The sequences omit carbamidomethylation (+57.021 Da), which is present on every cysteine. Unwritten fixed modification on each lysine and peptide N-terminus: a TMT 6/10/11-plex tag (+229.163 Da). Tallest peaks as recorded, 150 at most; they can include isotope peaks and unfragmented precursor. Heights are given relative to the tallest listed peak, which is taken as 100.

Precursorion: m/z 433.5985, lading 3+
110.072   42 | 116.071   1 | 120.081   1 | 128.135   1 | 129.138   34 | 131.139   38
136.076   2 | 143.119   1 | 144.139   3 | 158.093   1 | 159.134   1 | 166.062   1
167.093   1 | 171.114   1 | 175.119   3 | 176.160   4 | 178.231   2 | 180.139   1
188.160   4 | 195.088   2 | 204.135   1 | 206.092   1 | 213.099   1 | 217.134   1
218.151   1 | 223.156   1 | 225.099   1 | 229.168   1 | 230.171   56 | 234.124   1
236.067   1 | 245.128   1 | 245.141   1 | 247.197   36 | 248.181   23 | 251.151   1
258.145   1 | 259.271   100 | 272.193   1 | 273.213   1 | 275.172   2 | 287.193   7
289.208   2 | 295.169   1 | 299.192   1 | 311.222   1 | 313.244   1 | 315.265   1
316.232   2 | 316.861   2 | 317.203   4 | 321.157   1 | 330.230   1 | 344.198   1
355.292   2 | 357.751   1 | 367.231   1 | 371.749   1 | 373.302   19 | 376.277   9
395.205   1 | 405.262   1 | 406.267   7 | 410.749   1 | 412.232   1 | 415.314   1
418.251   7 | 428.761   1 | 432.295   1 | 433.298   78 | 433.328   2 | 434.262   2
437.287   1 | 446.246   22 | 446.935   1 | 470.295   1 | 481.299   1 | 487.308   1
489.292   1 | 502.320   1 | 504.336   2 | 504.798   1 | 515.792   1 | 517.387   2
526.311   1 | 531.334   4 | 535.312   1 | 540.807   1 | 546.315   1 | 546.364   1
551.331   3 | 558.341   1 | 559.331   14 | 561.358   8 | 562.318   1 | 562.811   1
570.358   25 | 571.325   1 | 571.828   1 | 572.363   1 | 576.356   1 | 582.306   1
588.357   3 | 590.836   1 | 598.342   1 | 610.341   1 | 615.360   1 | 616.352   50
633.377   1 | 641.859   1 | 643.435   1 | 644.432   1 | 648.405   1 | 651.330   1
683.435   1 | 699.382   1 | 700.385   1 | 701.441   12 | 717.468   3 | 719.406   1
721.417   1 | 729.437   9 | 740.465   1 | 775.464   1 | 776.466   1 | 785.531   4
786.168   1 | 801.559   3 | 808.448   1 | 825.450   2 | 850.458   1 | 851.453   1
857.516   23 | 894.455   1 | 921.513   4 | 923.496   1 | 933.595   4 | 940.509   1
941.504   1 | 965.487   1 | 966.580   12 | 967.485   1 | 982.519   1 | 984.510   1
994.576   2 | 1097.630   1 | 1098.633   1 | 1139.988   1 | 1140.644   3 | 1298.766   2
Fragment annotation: 376.277 [y1], 570.358 [y3], 740.465 [y5], 317.203 [b1], 446.246 [b2], 559.331 [b3], 616.352 [b4], 729.437 [b5], 598.342 [b4-H2O], 289.208 [a1], 418.251 [a2], 531.334 [a3], 588.357 [a4], 701.441 [a5], 110.072 [immonium H], 230.171 [tag ion], 128.135 [reporter ion], 129.138 [reporter ion], 131.139 [reporter ion]
Matches:
#1 SELGLHGK (prob. 0.98)
Modified residues: only the fixed ones
Chemical formula: C52[13C]8H101N13[15N]2O16
Theoretical neutral mass: 1297.7760 Da
Bond coverage: 6 of 7
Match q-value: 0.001
Species: Bacillus subtilis
Observed mass: 1297.774 Da
Residues whose order the peaks leave open: H6-G7

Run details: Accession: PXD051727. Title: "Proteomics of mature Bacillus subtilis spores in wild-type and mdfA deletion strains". The sample analysed here came from Bacillus subtilis PY79. Protein cleavage by trypsin. Tandem mass spectra were obtained on Orbitrap Fusion.